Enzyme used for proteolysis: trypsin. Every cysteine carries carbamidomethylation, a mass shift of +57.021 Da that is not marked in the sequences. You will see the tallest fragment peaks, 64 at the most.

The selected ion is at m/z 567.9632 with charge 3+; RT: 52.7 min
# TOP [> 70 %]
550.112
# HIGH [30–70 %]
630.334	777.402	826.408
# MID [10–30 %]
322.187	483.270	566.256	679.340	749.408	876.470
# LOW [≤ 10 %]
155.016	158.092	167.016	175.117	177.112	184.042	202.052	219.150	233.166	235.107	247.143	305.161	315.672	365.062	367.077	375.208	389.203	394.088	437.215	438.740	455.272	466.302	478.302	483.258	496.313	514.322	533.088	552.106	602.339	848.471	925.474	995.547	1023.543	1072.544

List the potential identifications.
1. RAPSAFFVFLEDFR	99%

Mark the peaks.
- 175.117: y1
- 322.187: y2
- 437.215: y3
- 566.256: y4
- 679.340: y5
- 826.408: y6
- 925.474: y7
- 1072.544: y8
- 483.270: b5
- 630.334: b6
- 315.672: b6²⁺
- 777.402: b7
- 389.203: b7²⁺
- 876.470: b8
- 438.740: b8²⁺
- 1023.543: b9
- 158.092: y1-NH3
- 305.161: y2-NH3
- 455.272: a5
- 602.339: a6
- 749.408: a7
- 848.471: a8
- 995.547: a9
- 219.150: internal FV-CO
- 247.143: internal FV

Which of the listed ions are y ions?
y1, y2, y3, y4, y5, y6, y7 and y8.

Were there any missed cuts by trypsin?
1 altogether: after R1.

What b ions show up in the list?
b5, b6, b7, b8 and b9.